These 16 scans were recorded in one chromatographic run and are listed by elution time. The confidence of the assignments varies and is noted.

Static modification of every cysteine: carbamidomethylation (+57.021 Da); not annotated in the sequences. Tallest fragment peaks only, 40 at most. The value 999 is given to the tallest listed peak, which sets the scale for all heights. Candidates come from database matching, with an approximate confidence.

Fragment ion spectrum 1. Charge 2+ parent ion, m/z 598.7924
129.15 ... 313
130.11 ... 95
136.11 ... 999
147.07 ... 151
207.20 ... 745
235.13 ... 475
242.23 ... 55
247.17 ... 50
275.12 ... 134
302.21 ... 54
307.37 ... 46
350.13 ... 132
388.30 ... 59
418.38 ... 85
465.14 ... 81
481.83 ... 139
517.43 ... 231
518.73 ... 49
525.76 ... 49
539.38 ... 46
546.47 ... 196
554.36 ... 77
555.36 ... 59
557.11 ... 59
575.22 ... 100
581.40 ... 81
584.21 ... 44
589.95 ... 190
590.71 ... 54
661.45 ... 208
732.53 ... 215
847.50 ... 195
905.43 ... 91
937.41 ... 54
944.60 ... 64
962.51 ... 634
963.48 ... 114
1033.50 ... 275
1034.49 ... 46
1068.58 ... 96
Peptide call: YADDAN[Deamidated]GTIKK
Probability correct: 0.99
Modifications: deamidation on N6
Chemical formula: C51H81N13O20
Precursor mass error: -1.5 ppm
Explained intensity: 69%
Bond coverage: 9 of 10
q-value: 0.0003
Matched peaks: 129.15: y1-H2O | 147.07: y1 | 207.20: a2 | 235.13: b2 | 275.12: y2 | 350.13: b3 | 388.30: y3 | 465.14: b4 | 481.83: y9++ | 517.43: y10++ | 525.76: b10++ | 546.47: y5 | 589.95: precursor-H2O++ | 661.45: y6 | 732.53: y7 | 847.50: y8 | 905.43: b9-NH3 | 944.60: y9-H2O | 962.51: y9 | 963.48: y9 iso1 | 1033.50: y10 | 1034.49: y10 iso1

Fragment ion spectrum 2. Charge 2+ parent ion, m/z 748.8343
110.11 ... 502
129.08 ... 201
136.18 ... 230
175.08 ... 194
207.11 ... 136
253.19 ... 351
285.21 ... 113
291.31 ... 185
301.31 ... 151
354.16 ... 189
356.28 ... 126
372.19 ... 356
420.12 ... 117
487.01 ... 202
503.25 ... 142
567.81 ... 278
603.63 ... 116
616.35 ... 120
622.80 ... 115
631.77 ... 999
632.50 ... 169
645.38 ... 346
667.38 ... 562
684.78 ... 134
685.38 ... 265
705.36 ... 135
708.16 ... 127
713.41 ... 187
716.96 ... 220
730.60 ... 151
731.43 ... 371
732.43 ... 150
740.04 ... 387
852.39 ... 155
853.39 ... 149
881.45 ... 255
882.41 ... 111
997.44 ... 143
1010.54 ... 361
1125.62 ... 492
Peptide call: no reliable match

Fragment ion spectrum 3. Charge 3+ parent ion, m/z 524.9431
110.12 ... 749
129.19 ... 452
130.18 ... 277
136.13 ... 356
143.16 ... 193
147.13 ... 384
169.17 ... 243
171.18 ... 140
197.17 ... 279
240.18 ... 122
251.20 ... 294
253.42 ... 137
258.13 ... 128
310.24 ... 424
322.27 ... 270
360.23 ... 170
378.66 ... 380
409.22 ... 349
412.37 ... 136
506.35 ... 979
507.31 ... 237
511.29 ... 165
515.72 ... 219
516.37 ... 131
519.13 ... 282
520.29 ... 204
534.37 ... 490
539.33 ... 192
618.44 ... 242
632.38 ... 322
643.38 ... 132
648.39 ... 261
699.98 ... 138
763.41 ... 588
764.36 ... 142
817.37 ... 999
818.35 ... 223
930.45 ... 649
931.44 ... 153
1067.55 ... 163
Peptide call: [Delta:H(2)C(2)]-LRDQYDLHPVYK
Probability correct: 0.55
Matched peaks: 110.12: imm. H | 129.19: y1-H2O | 136.13: imm. Y | 147.13: y1 | 310.24: y2 | 322.27: y5++ | 378.66: y6++ | 409.22: y3 | 506.35: y4 | 507.31: y4 iso1 | 511.29: a4 | 519.13: precursor-H2O+++ | 534.37: b8++ | 539.33: b4 | 632.38: b10++ | 643.38: y5 | 817.37: b6 | 818.35: b6 iso1 | 930.45: b7 | 931.44: b7 iso1 | 1067.55: b8

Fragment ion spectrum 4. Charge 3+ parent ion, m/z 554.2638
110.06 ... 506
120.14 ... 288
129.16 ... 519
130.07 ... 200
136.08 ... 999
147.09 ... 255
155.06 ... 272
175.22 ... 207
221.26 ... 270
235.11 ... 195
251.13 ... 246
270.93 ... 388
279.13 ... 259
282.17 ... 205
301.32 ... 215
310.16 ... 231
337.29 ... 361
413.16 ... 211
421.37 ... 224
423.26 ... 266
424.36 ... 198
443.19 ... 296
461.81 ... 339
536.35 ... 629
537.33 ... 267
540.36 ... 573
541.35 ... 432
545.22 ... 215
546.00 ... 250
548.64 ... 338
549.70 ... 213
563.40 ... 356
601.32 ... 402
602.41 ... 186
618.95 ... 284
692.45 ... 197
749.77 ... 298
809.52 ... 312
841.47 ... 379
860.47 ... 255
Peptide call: YDFHQEPAHILM[Dioxidation]K
Probability correct: 0.90
Modifications: dioxidation on M12
Chemical formula: C75H109N19O22S
Precursor mass error: -1.2 ppm
Explained intensity: 51%
Bond coverage: 7 of 12
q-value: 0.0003
Matched peaks: 110.06: imm. H | 120.14: imm. F | 129.16: y1-H2O | 136.08: imm. Y | 147.09: y1 | 251.13: a2 | 279.13: b2 | 282.17: b4++ | 310.16: y2 | 421.37: y7++ | 423.26: y3 | 461.81: y11+++ | 536.35: y4 | 537.33: y4 iso1 | 545.22: b4-H2O | 548.64: precursor-H2O+++ | 563.40: b9++ | 841.47: y7

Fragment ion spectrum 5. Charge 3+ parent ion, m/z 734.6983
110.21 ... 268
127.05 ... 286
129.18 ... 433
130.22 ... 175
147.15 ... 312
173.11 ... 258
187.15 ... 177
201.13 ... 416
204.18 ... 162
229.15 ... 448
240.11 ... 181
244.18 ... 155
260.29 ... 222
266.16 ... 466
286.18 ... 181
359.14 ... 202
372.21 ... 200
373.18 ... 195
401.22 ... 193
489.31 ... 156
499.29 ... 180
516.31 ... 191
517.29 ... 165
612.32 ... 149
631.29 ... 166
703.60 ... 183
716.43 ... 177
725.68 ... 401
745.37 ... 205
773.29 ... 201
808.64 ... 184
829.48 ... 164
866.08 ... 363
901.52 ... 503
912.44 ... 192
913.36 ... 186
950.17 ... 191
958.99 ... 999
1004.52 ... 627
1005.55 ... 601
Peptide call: GDIDANAFQHKPYLDQ[Deamidated]QIK
Probability correct: 0.25
Not ruled out: GDIDANAFQHKPYLDQQ[Deamidated]LK 0.25; GDIDAN[Deamidated]AFQHKPYLDQQLK 0.15; GDIDANAFQ[Deamidated]HKPYLDQQLK 0.10
Matched peaks (best match): 110.21: imm. H | 129.18: y1-H2O | 147.15: y1 | 173.11: b2 | 201.13: b4++ | 260.29: y2 | 286.18: b3 | 401.22: b4 | 499.29: y4-H2O | 516.31: y12+++ | 517.29: y4 | 745.37: y6 | 773.29: y12++ | 866.08: y14++ | 901.52: y15++ | 950.17: y16-H2O++ | 958.99: y16++ | 1005.55: y8

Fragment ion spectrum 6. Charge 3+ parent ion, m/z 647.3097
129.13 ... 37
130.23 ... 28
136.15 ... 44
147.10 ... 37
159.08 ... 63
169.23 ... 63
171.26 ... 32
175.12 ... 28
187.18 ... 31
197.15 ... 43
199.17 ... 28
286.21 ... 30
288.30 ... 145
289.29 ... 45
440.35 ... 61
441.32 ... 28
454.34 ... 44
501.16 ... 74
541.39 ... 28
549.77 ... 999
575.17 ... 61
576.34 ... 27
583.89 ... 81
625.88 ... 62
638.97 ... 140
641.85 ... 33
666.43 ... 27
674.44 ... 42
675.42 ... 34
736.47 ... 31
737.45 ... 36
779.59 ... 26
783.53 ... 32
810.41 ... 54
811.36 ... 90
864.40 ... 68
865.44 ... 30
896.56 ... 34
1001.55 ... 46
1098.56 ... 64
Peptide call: TPGGYVVWDTGAAW[Dioxidation]QATK
Probability correct: 0.35
Matched peaks: 129.13: y1-H2O | 136.15: imm. Y | 147.10: y1 | 159.08: imm. W | 199.17: b2 | 288.30: b6++ | 575.17: b6 | 576.34: b6 iso1 | 736.47: y6 | 811.36: b15++ | 864.40: y8 | 865.44: y8 iso1

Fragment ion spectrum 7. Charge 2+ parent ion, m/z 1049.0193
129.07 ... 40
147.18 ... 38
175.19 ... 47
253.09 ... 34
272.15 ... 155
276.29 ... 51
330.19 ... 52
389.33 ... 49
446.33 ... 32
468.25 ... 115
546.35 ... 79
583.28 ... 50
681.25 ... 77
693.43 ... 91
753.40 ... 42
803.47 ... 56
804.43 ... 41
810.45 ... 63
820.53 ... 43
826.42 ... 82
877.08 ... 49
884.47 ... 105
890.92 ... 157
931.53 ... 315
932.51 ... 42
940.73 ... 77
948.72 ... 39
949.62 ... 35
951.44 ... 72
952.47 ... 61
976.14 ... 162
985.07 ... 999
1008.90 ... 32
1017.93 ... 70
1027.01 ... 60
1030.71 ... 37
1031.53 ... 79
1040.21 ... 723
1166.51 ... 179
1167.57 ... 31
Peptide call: ISELSEEQIDTLRDEVAK with a sodium ion in place of a proton (+21.982 Da); the site is not settled
Probability correct: 0.90
Matched peaks: 129.07: y1-H2O | 147.18: y1 | 330.19: b3 | 446.33: y4 | 681.25: b6 | 810.45: b7 | 826.42: b14++ | 884.47: y15++ | 890.92: b15++ | 931.53: y8 | 932.51: y8 iso1 | 976.14: b17++ | 1040.21: precursor-H2O++ | 1166.51: b10 | 1167.57: b10 iso1

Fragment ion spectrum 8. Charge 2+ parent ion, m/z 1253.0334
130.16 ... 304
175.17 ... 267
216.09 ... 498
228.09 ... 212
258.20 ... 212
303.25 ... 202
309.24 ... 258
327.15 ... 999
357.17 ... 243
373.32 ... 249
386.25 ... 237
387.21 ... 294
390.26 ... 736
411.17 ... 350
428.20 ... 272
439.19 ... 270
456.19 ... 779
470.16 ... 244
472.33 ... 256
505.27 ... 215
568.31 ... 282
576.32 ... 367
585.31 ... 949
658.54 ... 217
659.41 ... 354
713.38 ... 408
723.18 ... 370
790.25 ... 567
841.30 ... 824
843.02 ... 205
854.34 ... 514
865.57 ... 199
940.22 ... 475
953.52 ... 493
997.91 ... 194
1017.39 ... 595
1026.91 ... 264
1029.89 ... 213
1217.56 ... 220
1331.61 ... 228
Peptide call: [Delta:H(2)C(2)]-DGQEEQQVSFNSIYMM[Oxidation]ADSGAR
Probability correct: 0.85
Modifications: an acetaldehyde adduct on the N-terminus and oxidation on M16
Precursor mass error: -2.5 ppm
Explained intensity: 63%
Bond coverage: 16 of 21
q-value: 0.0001
Matched peaks: 175.17: y1 | 228.09: y2-H2O | 303.25: y3 | 309.24: b3-H2O | 327.15: b3 | 390.26: y4 | 428.20: a4 | 439.19: b4-NH3 | 456.19: b4 | 505.27: y5 | 568.31: b5-NH3 | 576.32: y6 | 585.31: b5 | 713.38: b6 | 723.18: y7 | 841.30: b7 | 854.34: y8 | 940.22: b8 | 1017.39: y9 | 1217.56: y11 | 1331.61: y12

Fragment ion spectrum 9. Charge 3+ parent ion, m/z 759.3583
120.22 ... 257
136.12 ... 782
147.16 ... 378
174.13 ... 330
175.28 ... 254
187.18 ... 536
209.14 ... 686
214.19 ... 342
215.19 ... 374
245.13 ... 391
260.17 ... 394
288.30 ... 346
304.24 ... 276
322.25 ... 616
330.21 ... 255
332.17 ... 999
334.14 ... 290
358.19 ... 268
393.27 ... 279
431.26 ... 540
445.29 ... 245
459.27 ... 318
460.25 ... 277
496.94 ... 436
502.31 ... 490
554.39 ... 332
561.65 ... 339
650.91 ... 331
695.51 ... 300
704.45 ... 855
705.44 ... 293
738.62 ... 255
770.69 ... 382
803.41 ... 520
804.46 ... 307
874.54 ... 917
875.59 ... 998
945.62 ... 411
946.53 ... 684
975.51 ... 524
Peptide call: LW[Dioxidation]VASTDYTGEM[Oxidation]AVSDEILK
Probability correct: 0.40
Matched peaks: 136.12: imm. Y | 147.16: y1 | 187.18: y3++ | 260.17: y2 | 304.24: a2 | 332.17: b2 | 431.26: b3 | 502.31: y4 or b4 | 704.45: y6 | 705.44: y6 iso1 | 803.41: y7 | 804.46: y7 iso1 | 874.54: y8

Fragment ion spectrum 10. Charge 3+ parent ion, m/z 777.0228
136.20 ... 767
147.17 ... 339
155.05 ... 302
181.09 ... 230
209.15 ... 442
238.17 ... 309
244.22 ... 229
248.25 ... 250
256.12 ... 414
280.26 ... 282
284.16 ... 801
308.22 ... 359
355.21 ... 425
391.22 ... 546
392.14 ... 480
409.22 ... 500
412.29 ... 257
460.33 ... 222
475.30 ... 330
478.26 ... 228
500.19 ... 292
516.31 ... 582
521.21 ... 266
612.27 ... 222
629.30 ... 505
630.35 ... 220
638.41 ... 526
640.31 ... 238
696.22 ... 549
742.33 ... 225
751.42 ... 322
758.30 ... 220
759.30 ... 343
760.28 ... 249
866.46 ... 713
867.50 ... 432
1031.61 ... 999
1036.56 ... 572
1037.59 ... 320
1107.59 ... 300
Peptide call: [Acetyl]-VNEDEM[Oxidation]YPGEAGIDIYNLTK
Probability correct: 0.80
Matched peaks: 136.20: imm. Y | 147.17: y1 | 181.09: y3++ | 238.17: b2-H2O or y4++ | 248.25: y2 | 256.12: b2 | 475.30: y4 | 500.19: b4 | 629.30: b5 | 630.35: b5 iso1 | 638.41: y5 | 696.22: y13++ | 751.42: y6 | 758.30: b6-H2O | 866.46: y7 | 867.50: y7 iso1 | 1036.56: y9 | 1107.59: y10

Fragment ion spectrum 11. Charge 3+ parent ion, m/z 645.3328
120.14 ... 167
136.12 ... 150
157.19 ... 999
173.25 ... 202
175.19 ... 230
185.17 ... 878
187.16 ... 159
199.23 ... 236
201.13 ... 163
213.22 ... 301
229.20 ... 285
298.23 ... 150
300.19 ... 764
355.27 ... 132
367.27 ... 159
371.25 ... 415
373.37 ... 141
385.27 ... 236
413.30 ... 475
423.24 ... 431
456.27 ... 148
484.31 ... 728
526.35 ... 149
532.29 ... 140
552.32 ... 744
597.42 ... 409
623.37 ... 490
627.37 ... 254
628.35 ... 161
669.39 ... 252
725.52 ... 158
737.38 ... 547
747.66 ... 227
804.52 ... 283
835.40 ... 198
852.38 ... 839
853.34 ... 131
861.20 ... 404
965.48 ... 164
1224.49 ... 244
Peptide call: AIIDAILN[Deamidated]GSLDNAETFR
Probability correct: 0.95
Modifications: deamidation on N8
Chemical formula: C84H136N22O30
Precursor mass error: -1.4 ppm
Explained intensity: 65%
Bond coverage: 13 of 17
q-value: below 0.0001
Matched peaks: 120.14: imm. F | 157.19: a2 | 175.19: y1 | 185.17: b2 | 298.23: b3 | 385.27: a4 | 413.30: b4 | 423.24: y3 | 456.27: a5 | 484.31: b5 | 552.32: y4 | 597.42: b6 | 623.37: y5 | 669.39: y12++ | 737.38: y6 | 747.66: b15-H2O++ | 835.40: y7-NH3 | 852.38: y7 | 853.34: y7 iso1 | 965.48: y8 | 1224.49: y11

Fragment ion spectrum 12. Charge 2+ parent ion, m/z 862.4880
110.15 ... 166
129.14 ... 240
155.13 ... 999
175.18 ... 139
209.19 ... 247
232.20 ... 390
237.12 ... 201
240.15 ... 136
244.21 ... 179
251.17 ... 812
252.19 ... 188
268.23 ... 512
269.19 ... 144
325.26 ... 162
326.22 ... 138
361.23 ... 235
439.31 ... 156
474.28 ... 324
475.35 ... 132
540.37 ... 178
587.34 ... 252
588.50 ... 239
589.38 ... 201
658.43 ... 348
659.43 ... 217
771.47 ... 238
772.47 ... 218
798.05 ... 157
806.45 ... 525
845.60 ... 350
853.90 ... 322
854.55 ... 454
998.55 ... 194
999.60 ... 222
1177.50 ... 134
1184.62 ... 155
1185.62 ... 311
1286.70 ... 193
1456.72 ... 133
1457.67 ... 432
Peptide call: [Delta:H(2)C(2)]-LKGNTGENLLALLEGR
Probability correct: 0.85
Modifications: an acetaldehyde adduct on the N-terminus
Precursor mass error: -0.8 ppm
Explained intensity: 44%
Bond coverage: 12 of 15
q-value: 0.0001
Matched peaks: 175.18: y1 | 232.20: y2 | 240.15: a2 | 251.17: b2-NH3 | 268.23: b2 | 325.26: b3 | 361.23: y3 | 439.31: b4 | 474.28: y4 | 475.35: y4 iso1 | 540.37: b5 | 587.34: y5 | 658.43: y6 | 771.47: y7 | 853.90: precursor-H2O++ | 998.55: y9 | 1184.62: y11 | 1456.72: y14

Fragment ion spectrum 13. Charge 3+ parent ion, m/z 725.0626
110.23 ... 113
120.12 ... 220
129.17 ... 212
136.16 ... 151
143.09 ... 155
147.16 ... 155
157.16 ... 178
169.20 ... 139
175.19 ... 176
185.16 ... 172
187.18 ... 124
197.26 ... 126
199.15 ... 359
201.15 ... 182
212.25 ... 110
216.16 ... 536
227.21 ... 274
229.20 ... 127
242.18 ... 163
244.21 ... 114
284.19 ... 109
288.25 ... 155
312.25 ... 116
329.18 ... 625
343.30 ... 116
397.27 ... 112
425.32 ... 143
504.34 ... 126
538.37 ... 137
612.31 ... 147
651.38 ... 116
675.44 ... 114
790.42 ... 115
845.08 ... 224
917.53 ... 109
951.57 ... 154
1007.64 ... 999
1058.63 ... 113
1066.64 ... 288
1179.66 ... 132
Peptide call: AAVENPELGLIN[Deamidated]NWLLHIR
Probability correct: 0.95
Not ruled out: AAVENPELGLINN[Deamidated]WLLHIR 0.05
Too few site-determining ions to place the modification firmly.
Modifications: deamidation on N12
Chemical formula: C99H157N27O28
Precursor mass error: -1.5 ppm
Explained intensity: 30%
Bond coverage: 12 of 18
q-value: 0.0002
Matched peaks (best match): 110.23: imm. H | 143.09: b2 | 157.16: y1-H2O | 175.19: y1 | 242.18: b3 | 288.25: y2 | 425.32: y3 | 538.37: y4 | 612.31: b12++ | 651.38: y5 | 675.44: y11++ | 845.08: y14++ | 951.57: y7 | 1066.64: y8 | 1179.66: y9

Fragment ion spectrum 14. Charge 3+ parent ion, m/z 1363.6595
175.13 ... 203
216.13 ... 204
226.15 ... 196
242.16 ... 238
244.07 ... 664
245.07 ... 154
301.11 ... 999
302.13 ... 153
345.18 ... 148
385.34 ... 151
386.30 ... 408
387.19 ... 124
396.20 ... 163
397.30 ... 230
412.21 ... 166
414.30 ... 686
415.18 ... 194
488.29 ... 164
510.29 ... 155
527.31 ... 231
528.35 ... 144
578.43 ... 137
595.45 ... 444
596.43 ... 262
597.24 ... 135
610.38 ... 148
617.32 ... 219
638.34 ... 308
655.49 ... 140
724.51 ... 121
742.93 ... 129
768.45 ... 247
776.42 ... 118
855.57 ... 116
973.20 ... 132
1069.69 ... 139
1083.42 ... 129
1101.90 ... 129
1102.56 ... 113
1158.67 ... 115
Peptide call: NEGILQLSLNADPQFDEPPKESYCEQIIM[Oxidation]DHLGLR as its M+3 isotope
Probability correct: 0.90
Modifications: oxidation on M29
Chemical formula: C177H277N47O60S2
Explained intensity: 59%
Bond coverage: 11 of 34
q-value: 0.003
Matched peaks: 175.13: y1 | 216.13: a2 | 226.15: b2-H2O | 244.07: b2 | 301.11: b3 | 345.18: y3 | 396.20: b4-H2O | 414.30: b4 | 415.18: b4 iso1 | 510.29: b5-NH3 | 527.31: b5 | 578.43: y5-NH3 | 595.45: y5 | 638.34: b6-NH3 | 655.49: b6 | 768.45: b7 | 855.57: b8 | 1101.90: y18++

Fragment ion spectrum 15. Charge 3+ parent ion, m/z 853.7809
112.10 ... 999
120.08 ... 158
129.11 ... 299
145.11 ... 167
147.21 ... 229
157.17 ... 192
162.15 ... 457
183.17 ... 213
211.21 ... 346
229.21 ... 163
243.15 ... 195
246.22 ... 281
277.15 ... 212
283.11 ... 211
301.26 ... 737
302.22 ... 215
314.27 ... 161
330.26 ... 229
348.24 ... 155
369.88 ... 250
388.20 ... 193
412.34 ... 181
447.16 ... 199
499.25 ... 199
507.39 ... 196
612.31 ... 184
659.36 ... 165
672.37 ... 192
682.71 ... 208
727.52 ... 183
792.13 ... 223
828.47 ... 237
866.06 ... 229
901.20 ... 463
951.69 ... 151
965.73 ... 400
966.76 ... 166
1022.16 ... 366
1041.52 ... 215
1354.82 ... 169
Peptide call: SGK[Formyl]SELEAFEVALENVRPTVEVK
Probability correct: 0.85
Modifications: formylation on K3
Chemical formula: C112H183N29O39
Precursor mass error: -0.8 ppm
Explained intensity: 51%
Bond coverage: 14 of 22
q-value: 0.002
Matched peaks: 120.08: imm. F | 129.11: y1-H2O | 145.11: b2 | 147.21: y1 | 229.21: y2-NH3 | 246.22: y2 | 283.11: b3-H2O | 301.26: b3 | 388.20: b4 | 499.25: b5-H2O | 612.31: b6-H2O | 672.37: y6 | 727.52: y13++ | 792.13: y14++ | 828.47: y7 | 901.20: y16++ | 965.73: y17++ | 1022.16: y18++ | 1041.52: y9 | 1354.82: y12

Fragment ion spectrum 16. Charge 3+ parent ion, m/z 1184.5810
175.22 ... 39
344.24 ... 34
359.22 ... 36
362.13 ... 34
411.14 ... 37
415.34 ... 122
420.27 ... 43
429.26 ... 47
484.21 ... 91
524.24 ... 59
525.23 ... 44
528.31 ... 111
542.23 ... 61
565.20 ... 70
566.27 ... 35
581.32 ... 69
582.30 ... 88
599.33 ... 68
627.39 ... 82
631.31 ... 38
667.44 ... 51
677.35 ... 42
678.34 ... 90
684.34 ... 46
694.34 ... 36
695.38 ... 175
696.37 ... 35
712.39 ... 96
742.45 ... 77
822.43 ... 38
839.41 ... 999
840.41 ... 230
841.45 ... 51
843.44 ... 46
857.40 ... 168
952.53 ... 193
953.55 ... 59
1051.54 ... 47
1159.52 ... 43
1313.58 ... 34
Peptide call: EANNLGIPVFAIVDTNSDPDGVDFVIPGNDD[Dehydrated]AIR
Probability correct: 0.20
Not ruled out: EANNLGIPVFAIVDTNSDPDGVDFVIPGND[Dehydrated]DAIR 0.20
Too few site-determining ions to place the modification firmly.
Matched peaks (best match): 175.22: y1 | 359.22: y3 | 420.27: y8++ | 429.26: b4 | 524.24: b5-H2O | 528.31: b10++ | 542.23: b5 | 581.32: b6-H2O | 582.30: b6-NH3 | 599.33: b6 | 667.44: y6-H2O | 694.34: b7-H2O | 695.38: b7-NH3 | 696.37: b7-NH3 iso1 | 712.39: b7 | 742.45: y7 | 822.43: y8-NH3 | 839.41: y8 | 840.41: y8 iso1 | 952.53: y9 | 953.55: y9 iso1 | 1051.54: y10

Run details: Sample conditions: organism: Salmonella enterica serovar Typhimurium; material: cells; medium: M9CA medium with glucose. Proteins were cut into peptides with trypsin. The instrument used was Orbitrap Fusion Lumos. Fragment masses are of low resolution, good to about 0.5 m/z.